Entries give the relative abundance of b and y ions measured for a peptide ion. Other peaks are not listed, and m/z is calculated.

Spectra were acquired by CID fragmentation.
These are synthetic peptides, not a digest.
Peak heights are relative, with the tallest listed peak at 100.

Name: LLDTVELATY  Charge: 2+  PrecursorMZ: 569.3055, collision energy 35
182.08	27	y1
227.18	5	b2
283.13	43	y2
342.20	5	b3
354.17	29	y3
443.25	9	b4
467.25	59	y4
542.32	82	b5
596.29	100	y5
671.36	96	b6
695.36	7	y6
784.45	54	b7
796.41	4	y7
855.48	62	b8
911.44	5	y8
956.53	73	b9

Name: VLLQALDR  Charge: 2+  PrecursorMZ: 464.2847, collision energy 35
175.12	4	y1
213.16	43	b2
290.15	12	y2
326.24	19	b3
358.21	42	y6++
403.23	19	y3
414.75	6	y7++
454.30	16	b4
474.27	32	y4
525.34	9	b5
602.33	43	y5
638.42	5	b6
715.41	100	y6
753.45	4	b7
828.49	4	y7

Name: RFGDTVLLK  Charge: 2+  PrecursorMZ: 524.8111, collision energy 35
260.20	24	y2
338.67	2	b6++
373.28	14	y3
395.22	7	b7++
451.76	1	b8++
472.35	1	y4
476.23	57	b4
573.40	44	y5
577.27	6	b5
676.34	49	b6
745.45	2	y7
789.43	100	b7
892.51	5	y8
902.51	72	b8

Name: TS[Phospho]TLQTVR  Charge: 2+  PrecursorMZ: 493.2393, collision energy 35
175.12	35	y1
252.15	2	y4++
269.05	21	b2
274.19	21	y2
308.69	3	y5++
359.22	8	y6++
370.10	7	b3
375.24	100	y3
442.72	6	y7++
483.19	24	b4
503.29	62	y4
611.24	30	b5
616.38	27	y5
712.29	4	b6
717.43	39	y6
811.36	7	b7
884.42	3	y7

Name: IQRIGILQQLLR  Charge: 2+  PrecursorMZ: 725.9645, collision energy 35
242.15	11	b2
288.20	5	y2
341.22	1	b6++
385.75	1	y6++
397.77	3	b7++
398.25	32	b3
401.29	5	y3
461.80	4	b8++
470.80	2	y8++
511.34	10	b4
525.82	11	b9++
527.34	2	y9++
529.35	11	y4
568.36	13	b5
582.37	9	b10++
605.39	32	y10++
638.91	8	b11++
657.40	22	y5
669.42	76	y11++
681.44	26	b6
770.49	44	y6
794.52	27	b7
883.57	17	y7
922.58	30	b8
940.59	100	y8
1050.64	22	b9
1053.68	91	y9
1163.73	24	b10
1209.78	2	y10
1276.81	57	b11

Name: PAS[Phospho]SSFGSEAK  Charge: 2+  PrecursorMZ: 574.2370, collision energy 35
169.10	2	b2
218.15	5	y2
336.10	4	b3
347.19	1	y3
434.22	2	y4
491.25	5	y5
510.16	1	b5
525.71	100	y10++
638.31	5	y6
725.35	5	y7
812.38	8	y8
930.32	2	b9
979.38	4	y9
1050.41	1	y10

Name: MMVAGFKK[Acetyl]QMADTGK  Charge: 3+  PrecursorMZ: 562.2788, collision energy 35
263.09	26	b2
305.18	2	y3
362.16	9	b3
420.21	1	y4
433.19	5	b4
468.25	1	b8++
490.22	1	b5
491.25	3	y5
524.78	3	y9++
532.28	3	b9++
597.80	7	b10++
622.29	3	y6
626.82	36	y11++
637.28	1	b6
662.34	56	y12++
690.83	3	b12++
711.87	100	y13++
750.35	2	y7
777.39	14	y14++

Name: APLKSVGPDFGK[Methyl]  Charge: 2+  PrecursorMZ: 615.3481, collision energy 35
218.15	3	y2
282.18	10	b3
298.69	2	b6++
317.66	4	y6++
327.20	1	b7++
365.22	70	y3
367.20	2	y7++
410.28	20	b4
410.71	3	y8++
433.24	2	b9++
474.76	29	y9++
480.25	2	y4
497.31	11	b5
506.78	8	b10++
531.30	12	y10++
535.29	3	b11++
577.30	17	y5
579.83	41	y11++
596.38	24	b6
634.32	48	y6
653.40	10	b7
733.39	32	y7
750.45	1	b8
820.42	100	y8
865.48	54	b9
948.51	25	y9
1012.55	4	b10
1061.60	10	y10
1069.57	3	b11

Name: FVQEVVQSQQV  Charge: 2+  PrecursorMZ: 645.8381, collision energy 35
246.14	6	y2
247.14	2	b2
374.20	3	y3
375.20	6	b3
461.24	25	y4
504.25	8	b4
589.29	88	y5
603.31	68	b5
688.36	72	y6
702.38	100	b6
787.43	6	y7
830.44	34	b7
916.47	7	y8
917.47	7	b8
1044.53	1	y9
1045.53	8	b9
1173.59	1	b10

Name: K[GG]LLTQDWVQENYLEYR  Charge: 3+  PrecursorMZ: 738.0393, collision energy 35
234.12	2	y3++
235.16	2	b3++
285.68	3	b4++
290.66	4	y4++
338.18	43	y2
349.71	5	b5++
356.23	16	b2
372.19	11	y5++
407.23	13	b6++
429.21	10	y6++
467.22	65	y3
469.31	25	b3
493.73	16	y7++
500.27	35	b7++
549.80	37	b8++
557.76	46	y8++
570.36	18	b4
580.31	97	y4
607.30	50	y9++
613.83	32	b9++
678.35	56	b10++
698.42	41	b5
700.34	52	y10++
743.37	19	y5
757.85	11	y11++
813.45	42	b6
816.90	100	b12++
821.88	17	y12++
857.42	57	y6
872.40	28	y13++
873.45	56	b13++
928.94	53	y14++
937.97	58	b14++
985.49	22	y15++
986.46	49	y7
999.53	43	b7
1019.50	23	b15++
1098.59	58	b8
1114.52	63	y8
1213.58	10	y9
1226.65	9	b9
1355.70	2	b10

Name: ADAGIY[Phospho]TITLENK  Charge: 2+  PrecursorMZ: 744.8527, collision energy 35
258.11	2	b3
261.16	6	y2
315.13	4	b4
390.20	11	y3
428.21	17	b5
503.28	17	y4
587.79	9	y9++
604.33	34	y5
616.30	21	y10++
651.82	43	y11++
671.24	9	b6
709.33	4	y12++
717.41	11	y6
772.29	3	b7
818.46	16	y7
885.38	13	b8
986.42	7	b9
1061.49	100	y8
1099.51	7	b10
1174.58	10	y9
1228.55	9	b11
1231.60	12	y10
1342.59	2	b12